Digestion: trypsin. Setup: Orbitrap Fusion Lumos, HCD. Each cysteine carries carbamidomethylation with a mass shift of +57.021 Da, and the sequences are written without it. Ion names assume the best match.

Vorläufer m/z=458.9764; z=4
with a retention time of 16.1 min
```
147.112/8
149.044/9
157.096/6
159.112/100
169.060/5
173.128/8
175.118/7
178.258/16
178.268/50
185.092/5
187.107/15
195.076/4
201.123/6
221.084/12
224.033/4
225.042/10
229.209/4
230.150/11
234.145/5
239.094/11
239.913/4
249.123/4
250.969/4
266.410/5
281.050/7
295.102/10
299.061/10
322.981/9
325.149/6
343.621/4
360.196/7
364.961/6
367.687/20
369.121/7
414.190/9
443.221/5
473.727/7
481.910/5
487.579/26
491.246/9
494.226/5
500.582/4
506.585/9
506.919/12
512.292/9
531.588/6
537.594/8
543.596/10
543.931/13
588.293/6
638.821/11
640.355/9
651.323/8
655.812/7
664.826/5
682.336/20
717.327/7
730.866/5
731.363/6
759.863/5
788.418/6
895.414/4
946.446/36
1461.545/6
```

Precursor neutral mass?
In daltons, 1831.876, from (m/z − 1.00728) × 4.

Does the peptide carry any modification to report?
No reportable modification.

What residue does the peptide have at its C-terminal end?
K = lysine.

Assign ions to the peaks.
147.112 → y1
157.096 → int PS-CO
159.112 → a2
185.092 → int PS
187.107 → b2
230.150 → int TK
234.145 → y2
367.687 → y6++
473.727 → y8++
487.579 → y13+++
491.246 → y4
506.585 → y14+++
506.919 → y14+++ M+1
588.293 → y10++
638.821 → y11++
682.336 → y12++
730.866 → y13++
731.363 → y13++ M+1
946.446 → y8

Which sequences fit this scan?
SVEGPSTTKPDDKEQSK [confident]